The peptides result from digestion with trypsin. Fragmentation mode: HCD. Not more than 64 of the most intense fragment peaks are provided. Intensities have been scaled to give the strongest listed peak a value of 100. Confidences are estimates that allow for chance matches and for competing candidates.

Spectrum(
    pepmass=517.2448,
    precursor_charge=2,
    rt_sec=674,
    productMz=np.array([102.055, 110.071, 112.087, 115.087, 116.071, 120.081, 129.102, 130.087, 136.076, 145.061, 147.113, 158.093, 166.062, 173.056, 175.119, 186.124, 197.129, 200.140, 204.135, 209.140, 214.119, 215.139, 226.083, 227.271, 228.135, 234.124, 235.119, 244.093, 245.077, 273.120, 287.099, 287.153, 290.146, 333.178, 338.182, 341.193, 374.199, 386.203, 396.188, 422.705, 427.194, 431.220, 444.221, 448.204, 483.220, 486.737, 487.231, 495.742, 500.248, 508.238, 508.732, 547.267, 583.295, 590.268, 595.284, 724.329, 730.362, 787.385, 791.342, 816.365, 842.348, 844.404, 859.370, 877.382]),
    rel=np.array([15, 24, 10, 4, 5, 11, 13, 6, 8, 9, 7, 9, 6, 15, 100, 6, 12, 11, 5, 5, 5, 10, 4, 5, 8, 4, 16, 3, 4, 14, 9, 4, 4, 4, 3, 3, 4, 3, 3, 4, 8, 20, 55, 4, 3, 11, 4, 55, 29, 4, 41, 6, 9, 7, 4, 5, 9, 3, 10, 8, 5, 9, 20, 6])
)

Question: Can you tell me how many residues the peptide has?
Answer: Length: 8 residues.

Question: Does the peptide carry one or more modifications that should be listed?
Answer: Yes. Mods: carbamylation on the N-terminus.

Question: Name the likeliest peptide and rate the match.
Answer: (carb)-ENFRPGDR
Assignment confidence: probable, 90%

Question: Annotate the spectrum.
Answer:
175.119,y1
290.146,y2
444.221,y4
374.199,y6^2
431.220,y7^2
173.056,b1
287.099,b2
590.268,b4
859.370,b7
158.093,y1-NH3
273.120,y2-NH3
427.194,y4-NH3
583.295,y5-NH3
730.362,y6-NH3
844.404,y7-NH3
422.705,y7-NH3^2
842.348,b7-NH3
145.061,a1
508.238,parent-H2O^2
508.732,parent-NH3^2
102.055,Imm-E
112.087,Imm-R-NH3
120.081,Imm-F

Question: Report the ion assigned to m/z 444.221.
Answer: That's y4 at m/z 444.221, in other words the last 4 residues (PGDR), charge 1+.

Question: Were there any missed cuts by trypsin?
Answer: None present.

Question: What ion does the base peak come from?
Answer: That peak, m/z 175.119, is y1: the last residue (R), charge 1+.

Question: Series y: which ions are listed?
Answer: y1, y2, y4, y6 and y7.